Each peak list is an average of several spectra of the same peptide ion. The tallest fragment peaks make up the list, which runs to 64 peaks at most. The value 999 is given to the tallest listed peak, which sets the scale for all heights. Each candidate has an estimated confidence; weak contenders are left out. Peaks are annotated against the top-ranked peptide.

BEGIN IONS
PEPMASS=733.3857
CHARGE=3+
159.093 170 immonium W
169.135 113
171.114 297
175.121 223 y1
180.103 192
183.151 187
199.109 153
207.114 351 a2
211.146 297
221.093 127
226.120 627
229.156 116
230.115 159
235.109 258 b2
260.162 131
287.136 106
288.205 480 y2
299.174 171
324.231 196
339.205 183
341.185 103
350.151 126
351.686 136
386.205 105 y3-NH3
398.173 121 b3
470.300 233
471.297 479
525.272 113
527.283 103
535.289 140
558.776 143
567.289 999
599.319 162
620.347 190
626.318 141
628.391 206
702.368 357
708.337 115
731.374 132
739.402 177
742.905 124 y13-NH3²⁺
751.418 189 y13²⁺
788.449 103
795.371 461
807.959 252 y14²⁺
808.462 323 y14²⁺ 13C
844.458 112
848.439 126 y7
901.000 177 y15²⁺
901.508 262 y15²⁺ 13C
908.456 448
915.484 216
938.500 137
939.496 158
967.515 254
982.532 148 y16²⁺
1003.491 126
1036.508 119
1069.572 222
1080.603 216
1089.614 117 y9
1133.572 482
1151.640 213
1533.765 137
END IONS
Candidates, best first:
- AYYWIQANVLKADKMDLR | 90%
PTMs: none; Formula: C101H156N26O27S; Calculated monoisotopic mass: 2197.1354 Da; Cleavages seen: 8 of 17; Protein: TraT complement resistance protein (traT, P13979); Protein positions: 91-108; Species: Escherichia coli; Order not fixed by the main ion series: A1-Y2, Q6-V9, L10-K11, A12-D16

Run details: Material from Escherichia coli was analysed. Fragmented using HCD.